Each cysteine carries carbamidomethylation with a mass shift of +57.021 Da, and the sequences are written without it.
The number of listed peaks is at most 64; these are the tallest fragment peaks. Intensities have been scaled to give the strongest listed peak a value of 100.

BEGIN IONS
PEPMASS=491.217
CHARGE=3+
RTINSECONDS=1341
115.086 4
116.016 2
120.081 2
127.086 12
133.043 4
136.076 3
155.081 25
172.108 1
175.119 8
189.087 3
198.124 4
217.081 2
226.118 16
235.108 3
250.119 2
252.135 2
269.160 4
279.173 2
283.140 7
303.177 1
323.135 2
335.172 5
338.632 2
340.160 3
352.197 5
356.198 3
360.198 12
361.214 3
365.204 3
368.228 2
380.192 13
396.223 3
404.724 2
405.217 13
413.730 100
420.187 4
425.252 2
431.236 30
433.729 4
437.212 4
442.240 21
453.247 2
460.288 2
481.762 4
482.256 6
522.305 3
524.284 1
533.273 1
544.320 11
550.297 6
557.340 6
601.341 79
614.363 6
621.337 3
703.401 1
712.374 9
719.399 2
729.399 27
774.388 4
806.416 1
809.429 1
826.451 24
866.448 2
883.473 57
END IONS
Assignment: SEGTYCCGPVSVR
Assignment confidence: very likely, 90%
Alternatives: none close
Modified residues: only the fixed ones
Elemental formula: C59H94N18O22S2
Matched intensity: 7%
Bonds covered: 6 of 12
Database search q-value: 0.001
From protein: Protein-glutamine gamma-glutamyltransferase 2 (Tgm2, Q9WVJ6)
Organism: Rattus norvegicus
Neutral mass: 1470.629 Da
Order not fixed by the main ion series: S1-E2, G3-C6, V10-V12
Fragment assignments: 133.043 -> Imm-C(cam), 136.076 -> Imm-Y, 172.108 -> y(3)-H2O²⁺, 175.119 -> y(1), 189.087 -> a(2), 217.081 -> b(2), 279.173 -> y(5)²⁺, 460.288 -> y(4), 557.340 -> y(5), 614.363 -> y(6), 774.388 -> y(7)

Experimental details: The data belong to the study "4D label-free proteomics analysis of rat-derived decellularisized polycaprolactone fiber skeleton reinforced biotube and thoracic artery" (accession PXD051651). The sample comes from Rattus norvegicus. Decellularized scaffolds trypsin-digested; peptides separated on EASY-nLC 1000 nano-UHPLC, NSI ionization, analysed label-free (4D) on Orbitrap Exploris 480. Experimental condition: material: decellularized polycaprolactone fiber reinforced biotube. The sample was digested using trypsin. Acquired with HCD fragmentation.